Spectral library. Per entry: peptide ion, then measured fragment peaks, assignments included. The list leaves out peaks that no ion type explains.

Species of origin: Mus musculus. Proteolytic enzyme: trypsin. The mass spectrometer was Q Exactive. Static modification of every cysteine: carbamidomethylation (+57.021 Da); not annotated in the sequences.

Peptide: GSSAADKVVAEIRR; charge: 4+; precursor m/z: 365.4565
102.055	24	immonium E
112.087	8	immonium R-NH3
117.067	36	a2
145.061	29	b2
175.119	100	y1
222.656	38	y3^2
322.694	24	y5^2
372.231	57	y6^2
386.233	21	y10^3
414.232	7	internal-ADKV
421.765	40	y7^2
485.811	38	y8^2
543.323	24	y9^2
578.844	38	y10^2
Probability correct: 0.99

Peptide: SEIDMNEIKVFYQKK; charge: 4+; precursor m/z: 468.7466
129.103	88	y1-H2O
130.087	16	y1-NH3
136.076	49	immonium Y
147.113	18	y1
189.087	100	a2
199.072	4	b2-H2O
201.124	15	internal-ID-CO
216.099	7	internal-NE-CO
217.082	64	b2
219.080	29	internal-DM-CO
226.083	4	internal-NE-H2O
229.118	15	internal-ID
244.093	28	internal-NE
246.092	9	internal-MN
247.075	8	internal-DM
257.161	7	internal-QK
257.197	7	y2-H2O
275.209	21	y2
292.131	11	internal-YQ
361.117	12	internal-DMN
375.133	8	internal-MNE
385.255	8	y3-H2O
386.243	4	y3-NH3
403.266	9	y3
439.199	7	internal-FYQ
470.786	7	y7^2
490.164	17	internal-DMNE
527.327	8	y8^2
566.331	19	y4
582.846	7	y9-H2O^2
648.869	14	y10^2
713.399	30	y5
763.396	14	y12-NH3^2
771.904	35	y12^2
812.469	22	y6
940.571	22	y7
1053.650	12	y8
Probability correct: 0.99

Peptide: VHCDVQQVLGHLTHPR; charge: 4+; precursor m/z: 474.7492
133.043	5	immonium C(cam)
167.093	7	internal-GH-CO
175.119	54	y1
195.088	45	internal-GH
200.140	12	internal-VQ-CO
209.140	10	a2
215.103	7	internal-DV
228.135	12	internal-VQ
237.135	90	b2
239.113	8	internal-TH
251.150	38	internal-HL
255.146	11	y2-NH3
272.172	68	y2
308.172	31	internal-LGH
375.135	12	internal-CDV
380.715	48	y6^2
397.167	10	b3
409.228	76	y3
413.124	15	internal-HCD
465.772	58	y8^2
510.279	81	y4
512.193	100	b4
515.301	13	y9^2
570.820	16	y10-NH3^2
583.271	10	a5
611.259	53	b5
623.365	70	y5
739.321	24	b6
817.438	50	y7
930.530	26	y8
Probability correct: 0.99

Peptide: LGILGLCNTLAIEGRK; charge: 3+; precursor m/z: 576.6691
129.103	100	y1-H2O
130.086	10	y1-NH3
133.043	46	immonium C(cam)
143.118	19	a2
147.113	14	y1
171.113	17	b2
284.197	48	b3
360.234	14	y3
489.275	36	y4
602.362	18	y5
666.360	59	y12^2
673.405	71	y6
722.905	19	y13^2
723.406	20	y13^2 isotope
786.482	33	y7
1001.576	19	y9
1161.619	22	y10
Probability correct: 0.99